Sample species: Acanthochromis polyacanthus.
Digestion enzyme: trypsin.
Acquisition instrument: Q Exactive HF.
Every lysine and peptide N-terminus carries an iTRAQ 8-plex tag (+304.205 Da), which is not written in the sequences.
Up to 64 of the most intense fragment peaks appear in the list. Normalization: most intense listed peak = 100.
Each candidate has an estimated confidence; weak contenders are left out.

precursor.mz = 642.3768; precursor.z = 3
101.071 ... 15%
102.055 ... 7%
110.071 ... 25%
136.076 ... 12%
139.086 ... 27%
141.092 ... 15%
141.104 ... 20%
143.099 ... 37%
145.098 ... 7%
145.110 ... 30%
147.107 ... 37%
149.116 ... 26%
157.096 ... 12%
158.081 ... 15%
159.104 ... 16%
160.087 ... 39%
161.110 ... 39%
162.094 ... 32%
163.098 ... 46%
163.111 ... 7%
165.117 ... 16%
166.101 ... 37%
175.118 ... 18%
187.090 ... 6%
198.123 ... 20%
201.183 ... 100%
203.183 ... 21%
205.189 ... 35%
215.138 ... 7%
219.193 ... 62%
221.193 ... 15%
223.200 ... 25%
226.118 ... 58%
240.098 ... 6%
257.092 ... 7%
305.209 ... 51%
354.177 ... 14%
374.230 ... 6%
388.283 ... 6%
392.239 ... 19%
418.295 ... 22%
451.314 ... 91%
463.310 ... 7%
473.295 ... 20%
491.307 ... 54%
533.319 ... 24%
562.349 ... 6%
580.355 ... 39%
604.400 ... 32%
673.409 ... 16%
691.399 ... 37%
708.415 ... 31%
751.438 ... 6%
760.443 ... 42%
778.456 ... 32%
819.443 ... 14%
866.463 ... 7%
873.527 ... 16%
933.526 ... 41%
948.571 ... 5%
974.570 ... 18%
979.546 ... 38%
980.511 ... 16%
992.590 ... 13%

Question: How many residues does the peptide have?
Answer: Peptide length = 12 residues.

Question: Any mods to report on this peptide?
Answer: No, nothing to report.

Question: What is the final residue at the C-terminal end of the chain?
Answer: It is lysine (K).

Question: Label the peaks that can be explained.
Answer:
immonium Q: 101.071
immonium E: 102.055
intact tag: 305.209
int PQQ: 354.177
b1: 392.239
y1: 451.314
a2: 463.310
b2-H2O: 473.295
b2: 491.307
y2-H2O: 562.349
y2: 580.355
b3: 604.400
b4-H2O: 673.409
y3-NH3: 691.399
y3: 708.415
b5-H2O: 760.443
b5: 778.456
y4-NH3: 819.443
b6-H2O: 873.527
y5: 933.526
b7-H2O: 974.570
b7: 992.590

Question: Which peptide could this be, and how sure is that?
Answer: SVISSITPQQEK
Confidence: 99%

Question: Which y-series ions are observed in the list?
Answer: y1, y2, y3 and y5.

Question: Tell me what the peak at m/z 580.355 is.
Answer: m/z 580.355 is due to y2, that is, the last 2 residues (EK), charge 1+.

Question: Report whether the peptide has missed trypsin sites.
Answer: No missed sites.

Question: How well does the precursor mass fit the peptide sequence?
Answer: Using the theoretical m/z of 642.3770, one obtains an error of -0.3 ppm.